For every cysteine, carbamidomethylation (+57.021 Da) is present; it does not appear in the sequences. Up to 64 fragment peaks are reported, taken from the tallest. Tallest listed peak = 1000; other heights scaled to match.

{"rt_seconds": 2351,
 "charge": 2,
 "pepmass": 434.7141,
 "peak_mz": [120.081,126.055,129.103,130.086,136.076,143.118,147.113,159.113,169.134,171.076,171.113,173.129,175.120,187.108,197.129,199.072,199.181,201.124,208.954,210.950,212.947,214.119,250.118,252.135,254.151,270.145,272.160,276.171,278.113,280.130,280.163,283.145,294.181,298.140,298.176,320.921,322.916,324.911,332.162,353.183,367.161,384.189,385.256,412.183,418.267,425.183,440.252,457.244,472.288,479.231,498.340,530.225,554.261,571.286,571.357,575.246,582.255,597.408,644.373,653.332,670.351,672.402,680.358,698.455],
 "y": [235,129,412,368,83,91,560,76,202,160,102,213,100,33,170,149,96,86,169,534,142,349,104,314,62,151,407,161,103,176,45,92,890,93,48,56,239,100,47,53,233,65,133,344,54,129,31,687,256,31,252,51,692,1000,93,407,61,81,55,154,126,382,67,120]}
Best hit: (-17.03)-QSVNYFK
Certainty: 0.99
Molecular formula: C41H57N9O12
Monoisotopic mass: 867.4127 Da
Mass error: +1.1 ppm
Explained intensity: 59%
Cleavages seen: 5 of 6
Neutral mass: 867.414 Da
Marked peaks:
imm. F	120.081
y1-H2O	129.103
y1-NH3	130.086
imm. Y	136.076
y1	147.113
int. SV-CO	159.113
a2	171.076
int. SV	187.108
b2	199.072
int. VN	214.119
int. NY-CO	250.118
a3	270.145
y2-H2O	276.171
int. NY	278.113
b3-H2O	280.130
y2	294.181
b3	298.140
a4	384.189
b4	412.183
int. NYF	425.183
y3	457.244
y4-NH3	554.261
y4	571.286
b5	575.246
y5-NH3	653.332
y5	670.351

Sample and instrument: The sample was obtained from Homo sapiens. Fragmentation by HCD.